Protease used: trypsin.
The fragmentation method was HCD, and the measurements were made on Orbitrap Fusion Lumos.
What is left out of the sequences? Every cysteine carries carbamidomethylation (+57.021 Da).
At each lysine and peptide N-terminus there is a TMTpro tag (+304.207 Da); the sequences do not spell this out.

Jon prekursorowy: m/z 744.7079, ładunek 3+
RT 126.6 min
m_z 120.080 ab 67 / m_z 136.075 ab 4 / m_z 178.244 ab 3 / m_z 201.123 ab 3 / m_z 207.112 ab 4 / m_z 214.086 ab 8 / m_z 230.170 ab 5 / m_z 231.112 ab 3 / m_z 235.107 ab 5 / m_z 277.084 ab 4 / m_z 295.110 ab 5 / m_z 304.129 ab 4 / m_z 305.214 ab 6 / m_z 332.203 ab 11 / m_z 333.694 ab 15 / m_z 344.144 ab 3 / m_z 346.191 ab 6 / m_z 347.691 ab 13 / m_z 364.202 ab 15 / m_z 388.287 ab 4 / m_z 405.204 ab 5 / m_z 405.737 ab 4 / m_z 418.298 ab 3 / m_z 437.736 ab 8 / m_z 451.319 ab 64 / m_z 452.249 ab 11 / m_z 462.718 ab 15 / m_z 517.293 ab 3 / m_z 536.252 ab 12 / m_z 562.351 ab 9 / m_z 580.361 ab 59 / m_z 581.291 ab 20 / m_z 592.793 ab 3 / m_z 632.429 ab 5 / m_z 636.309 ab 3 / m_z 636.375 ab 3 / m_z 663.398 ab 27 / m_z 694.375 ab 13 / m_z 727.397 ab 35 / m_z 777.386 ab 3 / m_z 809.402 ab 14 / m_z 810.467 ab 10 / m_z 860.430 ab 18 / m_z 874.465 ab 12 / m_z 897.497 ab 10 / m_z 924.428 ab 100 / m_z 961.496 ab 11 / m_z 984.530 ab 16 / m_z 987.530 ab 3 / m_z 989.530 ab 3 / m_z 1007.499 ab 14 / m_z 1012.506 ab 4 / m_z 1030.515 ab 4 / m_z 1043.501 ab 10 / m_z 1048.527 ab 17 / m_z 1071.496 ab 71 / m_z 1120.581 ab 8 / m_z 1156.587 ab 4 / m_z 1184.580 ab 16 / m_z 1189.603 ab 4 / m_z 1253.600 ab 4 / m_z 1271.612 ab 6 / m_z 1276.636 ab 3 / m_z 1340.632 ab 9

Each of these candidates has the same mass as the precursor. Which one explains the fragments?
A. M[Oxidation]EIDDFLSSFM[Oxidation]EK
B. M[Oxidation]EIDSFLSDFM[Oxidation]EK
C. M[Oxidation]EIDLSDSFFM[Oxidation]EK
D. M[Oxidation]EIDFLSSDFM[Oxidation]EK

A - M[Oxidation]EIDDFLSSFM[Oxidation]EK. Ion matches (b and y): 16 for A, 13 for B, 10 for C and 12 for D.

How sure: very strong, 99%
Peak labels: 451.319 y1, 580.361 y2, 727.397 y3, 364.202 y3^2, 874.465 y4, 437.736 y4^2, 961.496 y5, 1048.527 y6, 452.249 b1, 581.291 b2, 694.375 b3, 809.402 b4, 924.428 b5, 1071.496 b6, 1184.580 b7, 1271.612 b8, 562.351 y2-18, 663.398 y3-64, 332.203 y3-64^2, 810.467 y4-64, 405.737 y4-64^2, 897.497 y5-64, 984.530 y6-64, 1030.515 y6-18, 517.293 b2-64, 860.430 b5-64, 1007.499 b6-64, 1120.581 b7-64, 1253.600 b8-18, 1340.632 b9-18, 1043.501 a6, 1156.587 a7, 201.123 internal-LS, 207.112 internal-SF-28, 235.107 internal-SF, 277.084 internal-M[Oxidation]E, 295.110 internal-FM[Oxidation], 344.144 internal-IDD, 120.080 Imm-F, 305.214 intact tag